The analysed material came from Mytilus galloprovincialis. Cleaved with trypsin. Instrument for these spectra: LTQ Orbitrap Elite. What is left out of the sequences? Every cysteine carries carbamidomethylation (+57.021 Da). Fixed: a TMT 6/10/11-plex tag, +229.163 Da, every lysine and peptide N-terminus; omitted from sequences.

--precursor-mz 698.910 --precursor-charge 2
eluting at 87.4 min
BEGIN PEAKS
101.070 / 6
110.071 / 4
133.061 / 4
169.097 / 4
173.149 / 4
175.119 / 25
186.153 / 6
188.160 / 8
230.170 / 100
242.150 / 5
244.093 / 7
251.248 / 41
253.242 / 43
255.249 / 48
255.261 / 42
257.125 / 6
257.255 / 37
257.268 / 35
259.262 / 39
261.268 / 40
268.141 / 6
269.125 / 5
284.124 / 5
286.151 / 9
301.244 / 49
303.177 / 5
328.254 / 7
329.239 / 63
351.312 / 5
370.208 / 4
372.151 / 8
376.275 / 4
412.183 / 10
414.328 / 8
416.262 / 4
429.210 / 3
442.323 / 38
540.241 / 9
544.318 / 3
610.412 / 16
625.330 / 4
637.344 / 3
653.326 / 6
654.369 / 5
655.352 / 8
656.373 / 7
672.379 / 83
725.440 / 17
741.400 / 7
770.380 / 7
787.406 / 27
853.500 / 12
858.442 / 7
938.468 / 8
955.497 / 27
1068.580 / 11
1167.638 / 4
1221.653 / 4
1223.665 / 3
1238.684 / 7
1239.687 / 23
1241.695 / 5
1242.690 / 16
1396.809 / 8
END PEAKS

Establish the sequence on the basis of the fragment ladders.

At charge 2+, a precursor m/z of 698.910 gives a neutral mass of 1395.805 Da.

y series, reading in from the C-terminus, initial value water plus a proton (19.018):
y1 175.119: +156.101 = R
y2 303.177: +128.058 = Q
y3 416.262: +113.085 = L/I
y4 544.318: +128.056 = Q
y5 672.379: +128.061 = Q
y6 787.406: +115.027 = possibly D
y7 858.442: +71.036 = A
y8 955.497: +97.055 = P
y9 1068.580: +113.083 = L/I
Last y -> MH+ (whole peptide): 328.23 = V with the terminal +229.16

Reading from the N-terminal end, the b series starts at a proton (1.007):
b1 329.239: +328.232 = V with the terminal +229.16
b2 442.323: +113.084 = L/I
b4 610.412: +168.089 = maybe A + P; order not shown
b5 725.440: +115.028 = possibly D
b6 853.500: +128.060 = Q

Reading, N- to C-terminus: VLPA{115.028}QQLQR (unresolved stretches are given as masses). Read L as L or I.

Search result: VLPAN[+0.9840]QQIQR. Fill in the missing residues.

115.028 Da is N[+0.9840], whose residues add up to 115.027.
Total: 1395.804 Da calculated, 1395.805 Da from the precursor.

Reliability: 99%
Assignments:
mz,ion
101.070,Q immonium
175.119,y1
230.170,cleaved tag
284.124,internal PAN[+0.9840]
286.151,y2-NH3
301.244,a1
303.177,y2
329.239,b1
370.208,internal QQI
372.151,internal N[+0.9840]QQ
412.183,internal PAN[+0.9840]Q
414.328,a2
416.262,y3
442.323,b2
540.241,internal PAN[+0.9840]QQ
544.318,y4
610.412,b4
653.326,internal PAN[+0.9840]QQI
655.352,y5-NH3
672.379,y5
725.440,b5
770.380,y6-NH3
787.406,y6
853.500,b6
858.442,y7
938.468,y8-NH3
955.497,y8
1068.580,y9
1396.809,p